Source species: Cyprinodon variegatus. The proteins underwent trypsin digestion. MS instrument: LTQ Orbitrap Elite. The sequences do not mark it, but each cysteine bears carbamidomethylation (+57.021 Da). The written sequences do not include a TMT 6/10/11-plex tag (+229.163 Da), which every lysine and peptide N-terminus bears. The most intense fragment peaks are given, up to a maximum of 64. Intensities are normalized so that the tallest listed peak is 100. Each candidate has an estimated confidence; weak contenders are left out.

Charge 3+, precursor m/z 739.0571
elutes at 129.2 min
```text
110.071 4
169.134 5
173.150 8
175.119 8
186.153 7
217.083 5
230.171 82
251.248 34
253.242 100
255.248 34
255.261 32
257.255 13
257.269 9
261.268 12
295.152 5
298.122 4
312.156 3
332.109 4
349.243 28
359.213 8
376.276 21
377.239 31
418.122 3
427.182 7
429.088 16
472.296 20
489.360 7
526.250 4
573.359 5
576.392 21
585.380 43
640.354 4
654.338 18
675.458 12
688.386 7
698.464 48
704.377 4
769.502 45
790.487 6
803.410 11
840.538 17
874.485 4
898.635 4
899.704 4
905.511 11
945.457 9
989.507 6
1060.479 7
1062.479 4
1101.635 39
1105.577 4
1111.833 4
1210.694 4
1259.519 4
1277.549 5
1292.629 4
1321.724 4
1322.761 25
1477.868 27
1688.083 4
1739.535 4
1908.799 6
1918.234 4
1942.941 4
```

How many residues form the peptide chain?
Number of residues: 18.

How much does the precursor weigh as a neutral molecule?
Applying (m/z − 1.00728) × 3 yields 2214.149 Da.

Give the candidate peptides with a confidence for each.
EILLAAVSEDSSMSQIHR (99%)

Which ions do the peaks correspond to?
110.071 (imm(H)), 175.119 (y1), 230.171 (intact tag), 295.152 (y2-NH3), 332.109 (int(SED)), 359.213 (b1), 472.296 (b2), 585.380 (b3), 640.354 (y5), 698.464 (b4), 769.502 (b5), 840.538 (b6), 945.457 (y8), 1060.479 (y9)

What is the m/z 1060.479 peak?
m/z 1060.479 represents y9, namely the last 9 residues (DSSMSQIHR), charge 1+.